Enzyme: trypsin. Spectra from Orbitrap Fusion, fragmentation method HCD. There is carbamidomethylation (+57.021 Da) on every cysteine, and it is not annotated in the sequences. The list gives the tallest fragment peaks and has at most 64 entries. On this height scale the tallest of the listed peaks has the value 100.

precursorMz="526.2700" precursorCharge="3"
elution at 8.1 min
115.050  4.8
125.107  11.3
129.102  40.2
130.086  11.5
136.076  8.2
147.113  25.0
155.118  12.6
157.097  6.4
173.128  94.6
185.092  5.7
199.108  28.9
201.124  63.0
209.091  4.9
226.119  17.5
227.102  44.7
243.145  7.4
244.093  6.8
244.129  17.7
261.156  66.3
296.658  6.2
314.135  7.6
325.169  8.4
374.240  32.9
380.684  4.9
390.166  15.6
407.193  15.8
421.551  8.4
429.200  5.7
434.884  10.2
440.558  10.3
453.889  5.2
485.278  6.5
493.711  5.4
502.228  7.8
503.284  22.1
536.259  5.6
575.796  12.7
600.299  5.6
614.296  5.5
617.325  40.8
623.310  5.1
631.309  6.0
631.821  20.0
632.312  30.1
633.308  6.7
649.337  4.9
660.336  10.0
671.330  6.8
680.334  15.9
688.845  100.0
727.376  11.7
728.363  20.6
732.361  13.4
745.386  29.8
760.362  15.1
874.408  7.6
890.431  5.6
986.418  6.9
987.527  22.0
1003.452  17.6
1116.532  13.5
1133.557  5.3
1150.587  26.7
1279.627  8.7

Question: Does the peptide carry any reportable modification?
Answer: Yes, the peptide has a diglycine remnant of ubiquitin on K6.

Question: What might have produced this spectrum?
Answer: LSPEYK[+114.0429]QNEINK
Assignment confidence: 99%
Next best: none found

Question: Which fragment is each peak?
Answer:
- 129.102: y1-H2O
- 130.086: y1-NH3
- 136.076: immonium Y
- 147.113: y1
- 157.097: internal SP-CO
- 173.128: a2
- 185.092: internal SP
- 199.108: internal PE-CO
- 201.124: b2
- 209.091: internal PE-H2O
- 227.102: internal PE
- 243.145: y2-H2O
- 244.093: internal NE
- 244.129: y2-NH3
- 261.156: y2
- 314.135: internal SPE
- 374.240: y3
- 390.166: internal PEY
- 503.284: y4
- 575.796: y8++
- 600.299: y5-NH3
- 617.325: y5
- 631.309: y9-H2O++
- 680.334: y10-NH3++
- 688.845: y10++
- 727.376: y6-H2O
- 728.363: y6-NH3
- 732.361: y11++
- 745.386: y6
- 760.362: internal PEYK[+114.0429]Q
- 874.408: internal PEYK[+114.0429]QN
- 987.527: y7
- 1133.557: y8-NH3
- 1150.587: y8
- 1279.627: y9

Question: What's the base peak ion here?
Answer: The m/z 688.845 peak is y10++, meaning the last 10 residues (PEYKQNEINK), charge 2+.

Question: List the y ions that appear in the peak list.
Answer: y1, y2, y3, y4, y5, y6, y7, y8, y9, y10 and y11.

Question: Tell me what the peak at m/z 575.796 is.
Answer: m/z 575.796, ion y8++, the last 8 residues (YKQNEINK), charge 2+.

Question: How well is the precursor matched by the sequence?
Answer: m/z (calc) = 526.2704; error = -0.7 ppm.